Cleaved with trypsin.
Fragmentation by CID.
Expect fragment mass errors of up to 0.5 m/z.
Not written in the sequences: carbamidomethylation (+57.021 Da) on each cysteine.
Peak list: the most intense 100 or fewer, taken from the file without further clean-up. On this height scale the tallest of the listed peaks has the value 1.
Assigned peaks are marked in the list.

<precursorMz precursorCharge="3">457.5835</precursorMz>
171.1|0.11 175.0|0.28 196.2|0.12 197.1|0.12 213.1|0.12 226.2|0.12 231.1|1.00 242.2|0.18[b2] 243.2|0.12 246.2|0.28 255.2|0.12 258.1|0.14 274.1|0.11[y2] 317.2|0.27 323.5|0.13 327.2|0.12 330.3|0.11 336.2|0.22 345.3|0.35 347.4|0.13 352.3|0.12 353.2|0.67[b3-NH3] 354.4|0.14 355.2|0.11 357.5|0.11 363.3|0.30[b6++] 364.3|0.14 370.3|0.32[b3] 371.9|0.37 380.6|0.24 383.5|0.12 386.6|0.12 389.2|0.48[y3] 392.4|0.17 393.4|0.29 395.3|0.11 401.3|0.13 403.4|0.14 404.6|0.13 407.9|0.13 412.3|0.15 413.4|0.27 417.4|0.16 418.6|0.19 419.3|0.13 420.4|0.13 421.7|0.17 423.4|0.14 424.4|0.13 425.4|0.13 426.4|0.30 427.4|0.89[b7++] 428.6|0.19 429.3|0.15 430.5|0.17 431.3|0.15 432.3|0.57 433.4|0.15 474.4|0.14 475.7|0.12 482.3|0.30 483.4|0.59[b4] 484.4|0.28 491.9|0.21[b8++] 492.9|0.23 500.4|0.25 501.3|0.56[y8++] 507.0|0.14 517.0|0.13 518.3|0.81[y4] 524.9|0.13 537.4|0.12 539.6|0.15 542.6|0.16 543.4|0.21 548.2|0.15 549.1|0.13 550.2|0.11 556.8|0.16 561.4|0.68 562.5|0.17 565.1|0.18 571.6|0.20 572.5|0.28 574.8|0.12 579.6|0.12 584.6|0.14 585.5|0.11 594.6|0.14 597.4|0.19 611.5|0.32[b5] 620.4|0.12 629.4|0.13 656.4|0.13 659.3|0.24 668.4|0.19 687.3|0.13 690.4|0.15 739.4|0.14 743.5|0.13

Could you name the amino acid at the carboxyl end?
R, that is, arginine.

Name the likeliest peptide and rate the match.
KLQLQNQES[Formyl]VR 90%

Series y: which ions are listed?
y2, y3, y4 and y8.